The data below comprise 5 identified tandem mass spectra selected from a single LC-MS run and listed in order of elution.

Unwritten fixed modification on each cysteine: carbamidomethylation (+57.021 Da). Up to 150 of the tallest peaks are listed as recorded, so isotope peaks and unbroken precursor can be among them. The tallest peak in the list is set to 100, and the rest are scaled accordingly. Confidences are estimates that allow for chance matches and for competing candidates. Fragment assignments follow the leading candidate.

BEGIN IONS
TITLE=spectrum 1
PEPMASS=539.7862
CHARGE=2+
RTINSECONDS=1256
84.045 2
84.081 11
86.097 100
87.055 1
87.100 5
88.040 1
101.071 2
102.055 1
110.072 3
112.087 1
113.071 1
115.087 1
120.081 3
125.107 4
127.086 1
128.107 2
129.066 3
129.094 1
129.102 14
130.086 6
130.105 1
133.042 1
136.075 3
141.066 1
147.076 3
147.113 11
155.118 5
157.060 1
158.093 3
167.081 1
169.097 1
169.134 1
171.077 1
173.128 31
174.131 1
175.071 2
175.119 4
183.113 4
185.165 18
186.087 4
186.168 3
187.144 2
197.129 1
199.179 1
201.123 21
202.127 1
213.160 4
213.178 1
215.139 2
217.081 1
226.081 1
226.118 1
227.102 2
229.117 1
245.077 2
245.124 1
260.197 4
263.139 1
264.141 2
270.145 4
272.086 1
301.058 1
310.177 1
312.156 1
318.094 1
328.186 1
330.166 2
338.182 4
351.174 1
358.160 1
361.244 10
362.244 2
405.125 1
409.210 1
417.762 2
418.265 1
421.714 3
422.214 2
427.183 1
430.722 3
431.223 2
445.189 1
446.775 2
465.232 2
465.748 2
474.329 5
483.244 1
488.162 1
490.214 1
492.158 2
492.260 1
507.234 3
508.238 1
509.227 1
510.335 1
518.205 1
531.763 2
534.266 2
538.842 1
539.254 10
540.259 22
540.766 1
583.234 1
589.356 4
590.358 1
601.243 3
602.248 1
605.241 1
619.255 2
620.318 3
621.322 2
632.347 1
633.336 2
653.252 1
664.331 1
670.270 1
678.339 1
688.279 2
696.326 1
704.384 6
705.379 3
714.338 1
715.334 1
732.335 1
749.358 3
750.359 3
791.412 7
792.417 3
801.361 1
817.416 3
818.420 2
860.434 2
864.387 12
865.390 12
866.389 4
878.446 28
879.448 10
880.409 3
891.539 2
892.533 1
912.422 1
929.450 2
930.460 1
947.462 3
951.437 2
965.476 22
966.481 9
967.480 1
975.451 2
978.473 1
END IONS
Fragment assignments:
147.113: y1
260.197: y2
361.244: y3
474.329: y4
589.356: y5
704.384: y6
791.412: y7
878.446: y8
965.476: y9
483.244: y9^2
201.123: b2
490.214: b5
605.241: b6
129.102: y1-H2O
130.086: y1-NH3
860.434: y8-H2O
430.722: y8-H2O^2
947.462: y9-H2O
183.113: b2-H2O
270.145: b3-H2O
801.361: b8-H2O
173.128: a2
147.076: internal SS-CO
157.060: internal SS-H2O
175.071: internal SS
187.144: internal IT-CO
197.129: internal IT-H2O
215.139: internal IT
229.117: internal DI
312.156: internal DIT-H2O
318.094: internal SDD
330.166: internal DIT
405.125: internal SSDD
84.081: imm K-NH3
86.097: imm L/I
88.040: imm D
87.100: imm L/I isotope
130.105: y1-H2O isotope
174.131: a2 isotope
202.127: b2 isotope
362.244: y3 isotope
431.223: y8-H2O^2 isotope
590.358: y5 isotope
792.417: y7 isotope
879.448: y8 isotope
966.481: y9 isotope
967.480: y9 2nd isotope
Candidate sequences:
* LSSSDDITIK, probability 99%
Mods: none
Calculated mass: 1077.5554 Da
Share of listed intensity explained: 61%
Organism: Nezara viridula
Residues the ladder does not order: none

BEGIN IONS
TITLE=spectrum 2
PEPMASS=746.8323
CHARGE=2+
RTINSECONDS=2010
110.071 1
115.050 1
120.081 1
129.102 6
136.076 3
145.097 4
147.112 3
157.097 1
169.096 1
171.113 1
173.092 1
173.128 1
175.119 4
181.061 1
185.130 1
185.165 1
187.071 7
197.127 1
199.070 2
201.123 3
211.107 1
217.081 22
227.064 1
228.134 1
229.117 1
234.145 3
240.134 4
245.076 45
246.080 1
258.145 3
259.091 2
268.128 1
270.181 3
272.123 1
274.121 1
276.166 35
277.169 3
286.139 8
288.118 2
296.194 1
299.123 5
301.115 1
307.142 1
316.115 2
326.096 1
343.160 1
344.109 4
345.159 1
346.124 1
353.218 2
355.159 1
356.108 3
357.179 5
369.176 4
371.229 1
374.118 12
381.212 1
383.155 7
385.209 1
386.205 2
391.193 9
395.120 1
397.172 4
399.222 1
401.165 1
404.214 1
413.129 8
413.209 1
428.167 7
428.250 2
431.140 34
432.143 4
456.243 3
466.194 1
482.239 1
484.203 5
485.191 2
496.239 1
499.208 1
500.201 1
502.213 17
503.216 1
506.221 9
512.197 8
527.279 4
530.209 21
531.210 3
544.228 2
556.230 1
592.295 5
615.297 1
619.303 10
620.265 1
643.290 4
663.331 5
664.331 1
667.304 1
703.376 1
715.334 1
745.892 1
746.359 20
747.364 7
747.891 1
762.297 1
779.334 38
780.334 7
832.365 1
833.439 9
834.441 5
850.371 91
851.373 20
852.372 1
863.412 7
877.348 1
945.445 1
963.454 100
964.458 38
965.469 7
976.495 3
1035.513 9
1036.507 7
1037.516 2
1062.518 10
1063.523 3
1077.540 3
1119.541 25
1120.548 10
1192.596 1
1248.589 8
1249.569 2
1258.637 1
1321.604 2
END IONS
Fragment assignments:
175.119: y1
276.166: y2
391.193: y3
506.221: y4
619.303: y5
779.334: y6
850.371: y7
963.454: y8
1062.518: y9
1119.541: y10
1248.589: y11
245.076: b2
374.118: b3
431.140: b4
530.209: b5
643.290: b6
832.365: y7-H2O
945.445: y8-H2O
227.064: b2-H2O
356.108: b3-H2O
413.129: b4-H2O
512.197: b5-H2O
217.081: a2
346.124: a3
502.213: a5
615.297: a6
129.102: internal GV-CO
157.097: internal GV
185.130: internal IA
187.071: internal EG
201.123: internal LD-CO
229.117: internal LD
259.091: internal EE
268.128: internal EGV-H2O
270.181: internal GVI
274.121: internal CL
286.139: internal EGV
316.115: internal EEG
345.159: internal IAC
399.222: internal EGVI
246.080: b2 isotope
277.169: y2 isotope
432.143: b4 isotope
503.216: a5 isotope
531.210: b5 isotope
780.334: y6 isotope
851.373: y7 isotope
852.372: y7 2nd isotope
964.458: y8 isotope
965.469: y8 2nd isotope
1063.523: y9 isotope
1120.548: y10 isotope
Candidate sequences:
* DEEGVIACLDDTR, probability 99%
Mods: only the fixed ones
Calculated mass: 1491.6511 Da
Share of listed intensity explained: 76%
Organism: Nezara viridula
Residues the ladder does not order: D1-E2

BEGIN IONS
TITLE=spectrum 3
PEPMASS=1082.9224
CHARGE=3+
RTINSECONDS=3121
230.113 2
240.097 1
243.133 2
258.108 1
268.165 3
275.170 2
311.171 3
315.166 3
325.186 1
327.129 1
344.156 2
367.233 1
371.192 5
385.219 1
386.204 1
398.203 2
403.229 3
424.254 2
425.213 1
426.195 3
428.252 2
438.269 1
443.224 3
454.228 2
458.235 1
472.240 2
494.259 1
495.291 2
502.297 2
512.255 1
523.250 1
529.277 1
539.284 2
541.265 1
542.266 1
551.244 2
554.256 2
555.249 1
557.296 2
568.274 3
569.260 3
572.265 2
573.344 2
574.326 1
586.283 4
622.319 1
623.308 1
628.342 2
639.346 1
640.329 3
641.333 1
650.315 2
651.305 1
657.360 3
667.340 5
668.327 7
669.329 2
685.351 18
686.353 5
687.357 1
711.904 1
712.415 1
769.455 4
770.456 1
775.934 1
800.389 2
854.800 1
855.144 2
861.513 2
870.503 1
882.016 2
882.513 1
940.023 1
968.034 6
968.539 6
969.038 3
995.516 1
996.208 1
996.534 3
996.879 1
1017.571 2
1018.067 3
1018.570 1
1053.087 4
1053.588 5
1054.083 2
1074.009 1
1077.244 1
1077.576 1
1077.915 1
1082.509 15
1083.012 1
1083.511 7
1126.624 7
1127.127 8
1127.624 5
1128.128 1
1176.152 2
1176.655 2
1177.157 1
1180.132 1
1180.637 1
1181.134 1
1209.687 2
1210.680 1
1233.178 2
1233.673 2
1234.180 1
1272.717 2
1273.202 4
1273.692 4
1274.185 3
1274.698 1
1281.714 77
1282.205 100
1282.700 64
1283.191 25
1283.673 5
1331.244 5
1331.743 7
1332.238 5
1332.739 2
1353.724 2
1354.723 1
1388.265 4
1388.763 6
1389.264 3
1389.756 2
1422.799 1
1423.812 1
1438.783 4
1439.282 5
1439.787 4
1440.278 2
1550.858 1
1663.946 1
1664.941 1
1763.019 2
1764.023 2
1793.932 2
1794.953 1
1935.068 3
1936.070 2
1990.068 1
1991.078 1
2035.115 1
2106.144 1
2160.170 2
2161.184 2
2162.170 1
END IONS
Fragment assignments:
275.170: y3
403.229: y4
502.297: y5
769.455: y8
870.503: y9
1209.687: y12
1422.799: y14
711.904: y14^2
1550.858: y15
775.934: y15^2
1663.946: y16
1763.019: y17
882.016: y17^2
1935.068: y19
968.034: y19^2
1017.571: y20^2
1053.087: y21^2
1126.624: y22^2
1176.152: y23^2
1233.178: y24^2
1281.714: y25^2
1331.244: y26^2
1388.265: y27^2
1438.783: y28^2
243.133: b2
371.192: b3
472.240: b4
586.283: b5
685.351: b6
995.516: b9
385.219: y4-H2O
386.204: y4-NH3
1273.202: y25-NH3^2
454.228: b4-H2O
568.274: b5-H2O
569.260: b5-NH3
667.340: b6-H2O
668.327: b6-NH3
1180.132: b22-H2O^2
657.360: a6
1077.244: prec-NH3^3
230.113: internal QT
240.097: internal EQ-H2O
258.108: internal EQ
268.165: internal PVA
311.171: internal NVP
315.166: internal TNV
344.156: internal QTN
367.233: internal PVAV
425.213: internal NVPN
443.224: internal QTNV
495.291: internal PVAVQ
529.277: internal PNVFA
628.342: internal PNVFAV
669.329: b6-NH3 isotope
686.353: b6 isotope
687.357: b6 2nd isotope
770.456: y8 isotope
882.513: y17^2 isotope
968.539: y19^2 isotope
969.038: y19^2 2nd isotope
1018.067: y20^2 isotope
1018.570: y20^2 2nd isotope
1053.588: y21^2 isotope
1054.083: y21^2 2nd isotope
1077.576: prec-NH3^3 isotope
1077.915: prec-NH3^3 2nd isotope
1127.127: y22^2 isotope
1127.624: y22^2 2nd isotope
1128.128: y22^2 3rd isotope
1176.655: y23^2 isotope
1177.157: y23^2 2nd isotope
1180.637: b22-H2O^2 isotope
1181.134: b22-H2O^2 2nd isotope
1210.680: y12 isotope
1233.673: y24^2 isotope
1234.180: y24^2 2nd isotope
1282.205: y25^2 isotope
1282.700: y25^2 2nd isotope
1283.191: y25^2 3rd isotope
1331.743: y26^2 isotope
1332.238: y26^2 2nd isotope
1332.739: y26^2 3rd isotope
1388.763: y27^2 isotope
1389.264: y27^2 2nd isotope
1389.756: y27^2 3rd isotope
1423.812: y14 isotope
1439.282: y28^2 isotope
1439.787: y28^2 2nd isotope
1440.278: y28^2 3rd isotope
1664.941: y16 isotope
1764.023: y17 isotope
1936.070: y19 isotope
Candidate sequences:
* LEQTNVPNVFAVGDVLQGRPELTPVAVQAGK, probability 99%
Mods: none
Calculated mass: 3245.7408 Da
Share of listed intensity explained: 83%
Organism: Nezara viridula
Residues the ladder does not order: L1-E2, G13-D14, G18-R19, P20-L22, P24-A26, A29-K31

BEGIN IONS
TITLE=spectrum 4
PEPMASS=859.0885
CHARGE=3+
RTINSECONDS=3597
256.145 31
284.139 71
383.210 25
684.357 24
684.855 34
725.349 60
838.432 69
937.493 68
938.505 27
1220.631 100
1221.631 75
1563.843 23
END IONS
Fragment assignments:
725.349: y6
838.432: y7
937.493: y8
1220.631: y10
684.357: y11^2
1563.843: y13
256.145: internal PW-CO
284.139: internal PW
383.210: internal PWV
684.855: y11^2 isotope
938.505: y8 isotope
1221.631: y10 isotope
Candidate sequences:
* TYNDLNQYPVFPWVLTNYEAK, probability 90%
Mods: none
Calculated mass: 2574.2431 Da
Share of listed intensity explained: 100%
Organism: Nezara viridula
Residues the ladder does not order: T1-Y8, P9-V10, P12-W13, T16-K21

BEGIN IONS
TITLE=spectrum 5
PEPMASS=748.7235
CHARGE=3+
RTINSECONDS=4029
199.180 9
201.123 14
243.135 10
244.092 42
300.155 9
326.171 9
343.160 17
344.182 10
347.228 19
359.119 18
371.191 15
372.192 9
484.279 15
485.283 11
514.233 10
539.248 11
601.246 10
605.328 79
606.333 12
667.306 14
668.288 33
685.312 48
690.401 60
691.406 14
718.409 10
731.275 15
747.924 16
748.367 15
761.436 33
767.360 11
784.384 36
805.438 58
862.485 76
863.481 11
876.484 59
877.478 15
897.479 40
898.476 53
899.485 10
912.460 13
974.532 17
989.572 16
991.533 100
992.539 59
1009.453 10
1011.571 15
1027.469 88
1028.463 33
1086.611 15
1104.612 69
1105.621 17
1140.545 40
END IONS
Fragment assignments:
347.228: y3
690.401: y6
761.436: y7
862.485: y8
991.533: y9
1104.612: y10
685.312: b6
784.384: b7
1027.469: b9
1140.545: b10
1086.611: y10-H2O
539.248: b5-NH3
667.306: b6-H2O
668.288: b6-NH3
767.360: b7-NH3
1009.453: b9-H2O
201.123: internal VT
243.135: internal IE
244.092: internal QD
326.171: internal IET-H2O
343.160: internal VQD
344.182: internal IET
691.406: y6 isotope
863.481: y8 isotope
992.539: y9 isotope
1105.621: y10 isotope
Candidate sequences:
* QVAQEEVQDIIETATEIVTK, probability 99%
Mods: none
Calculated mass: 2243.1533 Da
Share of listed intensity explained: 60%
Organism: Nezara viridula
Residues the ladder does not order: Q1-E6, Q8-D9, T15-I17, V18-K20

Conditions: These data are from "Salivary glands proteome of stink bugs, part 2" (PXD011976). Sample species: Nezara viridula. Recorded for this sample: material: salivary glands; sex and stage: mature female; extract: soluble protein extract, trypsin digest. Proteins were digested with trypsin. These spectra were measured on Q Exactive Plus.